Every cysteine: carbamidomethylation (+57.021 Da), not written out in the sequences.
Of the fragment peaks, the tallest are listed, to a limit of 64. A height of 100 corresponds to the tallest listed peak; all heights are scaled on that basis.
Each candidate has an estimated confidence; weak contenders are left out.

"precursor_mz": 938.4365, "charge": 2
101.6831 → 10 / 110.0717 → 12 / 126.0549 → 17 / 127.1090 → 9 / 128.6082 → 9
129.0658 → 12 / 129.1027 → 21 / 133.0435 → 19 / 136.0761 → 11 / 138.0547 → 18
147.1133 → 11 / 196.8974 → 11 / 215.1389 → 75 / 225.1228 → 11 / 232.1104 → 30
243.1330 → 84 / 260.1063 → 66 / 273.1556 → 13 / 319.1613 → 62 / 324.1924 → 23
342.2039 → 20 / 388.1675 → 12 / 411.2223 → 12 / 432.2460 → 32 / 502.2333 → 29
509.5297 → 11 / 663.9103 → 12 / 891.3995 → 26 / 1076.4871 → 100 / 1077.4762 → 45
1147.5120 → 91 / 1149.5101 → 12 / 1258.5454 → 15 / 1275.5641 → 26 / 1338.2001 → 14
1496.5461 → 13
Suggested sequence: EIVCVQAGQCGNQIGS(fo)K, 90%
Calculated mass: 1874.8615 Da; Error: -1.6 ppm; Explained intensity: 77%; Backbone bonds with an ion: 10 of 16; Protein match: Tubulin beta chain (TB927.1.2330, Q4GYY6); Location: 3-19; Protein's organism: Trypanosoma brucei; Residues whose order the peaks leave open: E1-I2, G8-Q9, C10-Q13, G15-S16
Fragment matches: 147.1133 (y1), 319.1613 (y3), 432.2460 (y4), 891.3995 (y8), 1076.4871 (y10), 1147.5120 (y11), 1275.5641 (y12), 243.1330 (b2), 342.2039 (b3), 502.2333 (b4), 129.1027 (y1-H2O), 1258.5454 (y12-NH3), 225.1228 (b2-H2O), 324.1924 (b3-H2O), 215.1389 (a2), 129.0658 (int. AG), 232.1104 (int. VC-CO), 260.1063 (int. VC), 388.1675 (int. CVQ), 133.0435 (C(cam) immonium)

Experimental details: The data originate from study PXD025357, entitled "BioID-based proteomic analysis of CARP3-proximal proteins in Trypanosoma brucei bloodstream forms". The sample was sourced from Trypanosoma brucei. Conditions of this sample: material: cells; time: bloodstream form. Protease used: trypsin. MS/MS acquired on Q Exactive. Fragment peaks have been charge-reduced to 1+ wherever their charge could be determined.